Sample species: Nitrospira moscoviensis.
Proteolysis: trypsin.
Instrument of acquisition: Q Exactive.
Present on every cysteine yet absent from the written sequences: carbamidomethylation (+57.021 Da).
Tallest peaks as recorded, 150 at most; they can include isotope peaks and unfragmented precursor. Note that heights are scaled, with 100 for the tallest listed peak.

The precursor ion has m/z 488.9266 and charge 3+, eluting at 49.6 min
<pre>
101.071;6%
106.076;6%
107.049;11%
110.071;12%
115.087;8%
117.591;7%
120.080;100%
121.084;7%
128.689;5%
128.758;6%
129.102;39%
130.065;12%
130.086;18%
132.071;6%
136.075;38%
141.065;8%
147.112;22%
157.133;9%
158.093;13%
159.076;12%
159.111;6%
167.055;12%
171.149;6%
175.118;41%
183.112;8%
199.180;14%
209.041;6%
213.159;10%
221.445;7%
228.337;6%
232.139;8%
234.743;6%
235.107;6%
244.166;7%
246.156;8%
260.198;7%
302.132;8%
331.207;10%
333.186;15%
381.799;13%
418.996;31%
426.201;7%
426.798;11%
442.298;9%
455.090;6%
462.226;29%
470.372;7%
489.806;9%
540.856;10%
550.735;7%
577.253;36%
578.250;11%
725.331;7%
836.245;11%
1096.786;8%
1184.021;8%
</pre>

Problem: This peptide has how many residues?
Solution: Number of residues: 13.

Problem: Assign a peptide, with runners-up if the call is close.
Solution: TKVILDAFDESAR (very strong, 98%)

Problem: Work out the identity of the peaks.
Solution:
y1	175.118
y2	246.156
y3	333.186
y4	462.226
y5	577.253
b4	442.298
y1-NH3	158.093
immonium F	120.080
immonium F M+1	121.084

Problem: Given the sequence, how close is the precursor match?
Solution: The error is -2.8 ppm relative to the theoretical m/z of 488.9279.